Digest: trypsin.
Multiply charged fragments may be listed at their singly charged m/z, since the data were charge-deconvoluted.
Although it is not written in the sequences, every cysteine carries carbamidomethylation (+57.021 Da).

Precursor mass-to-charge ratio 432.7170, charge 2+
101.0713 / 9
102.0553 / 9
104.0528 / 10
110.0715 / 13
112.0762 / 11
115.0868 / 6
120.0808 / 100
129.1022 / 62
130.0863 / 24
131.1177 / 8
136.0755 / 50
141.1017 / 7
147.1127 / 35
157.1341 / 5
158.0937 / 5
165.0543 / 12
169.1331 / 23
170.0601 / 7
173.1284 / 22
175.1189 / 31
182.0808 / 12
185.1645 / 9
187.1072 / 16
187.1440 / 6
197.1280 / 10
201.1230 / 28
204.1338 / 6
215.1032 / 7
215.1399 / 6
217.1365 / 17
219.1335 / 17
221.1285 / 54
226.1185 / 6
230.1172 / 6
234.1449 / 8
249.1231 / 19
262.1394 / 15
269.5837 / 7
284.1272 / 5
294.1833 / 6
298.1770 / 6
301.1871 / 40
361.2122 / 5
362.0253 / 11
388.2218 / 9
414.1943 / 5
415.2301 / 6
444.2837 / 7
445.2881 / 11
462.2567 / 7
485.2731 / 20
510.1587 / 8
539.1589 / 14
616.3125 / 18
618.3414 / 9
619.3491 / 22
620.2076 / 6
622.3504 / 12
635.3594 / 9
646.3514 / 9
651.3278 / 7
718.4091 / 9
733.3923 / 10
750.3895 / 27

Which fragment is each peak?
104.0528,immonium M
120.0808,immonium F
129.1022,y1-H2O
130.0863,y1-NH3
147.1127,y1
187.1072,y2-NH3
204.1338,y2
221.1285,a2
249.1231,b2
301.1871,y3
388.2218,y4
485.2731,y5
616.3125,y6

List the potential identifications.
1) TFMPSPGK | secure, 99%